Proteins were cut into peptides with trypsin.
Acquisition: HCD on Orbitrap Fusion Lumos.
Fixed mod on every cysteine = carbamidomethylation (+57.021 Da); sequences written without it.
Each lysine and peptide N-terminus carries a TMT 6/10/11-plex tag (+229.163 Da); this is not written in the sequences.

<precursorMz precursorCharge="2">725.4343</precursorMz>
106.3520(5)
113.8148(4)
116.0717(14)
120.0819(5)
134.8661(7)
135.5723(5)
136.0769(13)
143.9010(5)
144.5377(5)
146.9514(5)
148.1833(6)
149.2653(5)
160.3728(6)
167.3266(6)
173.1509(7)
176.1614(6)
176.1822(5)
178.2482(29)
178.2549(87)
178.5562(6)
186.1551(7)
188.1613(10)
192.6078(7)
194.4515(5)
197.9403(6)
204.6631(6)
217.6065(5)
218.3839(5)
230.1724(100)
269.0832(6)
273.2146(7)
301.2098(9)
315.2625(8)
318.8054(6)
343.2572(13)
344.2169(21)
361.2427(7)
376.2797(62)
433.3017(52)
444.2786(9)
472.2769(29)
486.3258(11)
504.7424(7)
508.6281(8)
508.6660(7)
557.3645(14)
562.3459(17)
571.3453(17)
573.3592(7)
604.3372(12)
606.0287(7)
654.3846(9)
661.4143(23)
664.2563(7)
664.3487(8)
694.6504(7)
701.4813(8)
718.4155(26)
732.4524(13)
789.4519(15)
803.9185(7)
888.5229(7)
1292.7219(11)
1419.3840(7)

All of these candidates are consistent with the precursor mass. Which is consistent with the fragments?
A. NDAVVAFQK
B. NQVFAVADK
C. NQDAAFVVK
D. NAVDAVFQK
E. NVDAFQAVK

B
b and y ion matches: 2 for A, 10 for B, 4 for C, 2 for D and 2 for E.

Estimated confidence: 99%
Explained peaks: 376.2797 is y1, 562.3459 is y3, 661.4143 is y4, 732.4524 is y5, 344.2169 is b1, 472.2769 is b2, 571.3453 is b3, 718.4155 is b4, 789.4519 is b5, 888.5229 is b6, 444.2786 is a2, 120.0819 is Imm-F, 230.1724 is tag ion